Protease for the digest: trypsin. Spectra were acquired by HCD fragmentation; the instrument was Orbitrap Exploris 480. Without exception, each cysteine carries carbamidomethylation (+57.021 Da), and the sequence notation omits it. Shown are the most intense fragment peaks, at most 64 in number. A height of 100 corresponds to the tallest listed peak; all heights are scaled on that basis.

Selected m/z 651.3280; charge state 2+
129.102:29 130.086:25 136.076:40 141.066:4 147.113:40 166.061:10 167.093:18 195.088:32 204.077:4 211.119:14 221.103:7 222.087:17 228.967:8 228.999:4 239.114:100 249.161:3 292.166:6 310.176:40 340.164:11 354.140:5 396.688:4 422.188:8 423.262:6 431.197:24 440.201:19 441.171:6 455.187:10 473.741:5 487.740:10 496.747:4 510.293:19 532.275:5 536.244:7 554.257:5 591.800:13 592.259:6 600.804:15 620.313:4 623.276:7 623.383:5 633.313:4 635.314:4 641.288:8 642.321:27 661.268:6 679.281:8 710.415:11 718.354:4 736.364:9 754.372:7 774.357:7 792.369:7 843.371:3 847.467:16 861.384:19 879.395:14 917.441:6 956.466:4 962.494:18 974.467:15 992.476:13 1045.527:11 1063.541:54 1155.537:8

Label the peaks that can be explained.
129.10 = y1-H2O, 130.09 = y1-NH3, 136.08 = imm(Y), 147.11 = y1, 211.12 = a2, 221.10 = b2-H2O, 239.11 = b2, 292.17 = y2-H2O, 310.18 = y2, 340.16 = b3, 354.14 = internal HTD, 396.69 = b7^2, 423.26 = y3, 431.20 = b8-H2O^2, 440.20 = b8^2, 441.17 = internal TDHS, 455.19 = b4, 487.74 = b9-H2O^2, 496.75 = b9^2, 510.29 = y4, 532.28 = y9^2, 591.80 = y10-H2O^2, 600.80 = y10^2, 623.38 = y5, 642.32 = precursor-H2O^2, 661.27 = b6-H2O, 679.28 = b6, 710.42 = y6, 774.36 = b7-H2O, 792.37 = b7, 847.47 = y7, 861.38 = b8-H2O, 879.40 = b8, 962.49 = y8, 974.47 = b9-H2O, 992.48 = b9, 1045.53 = y9-H2O, 1063.54 = y9, 1155.54 = b10

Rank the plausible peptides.
THTDHSISLYK 0.99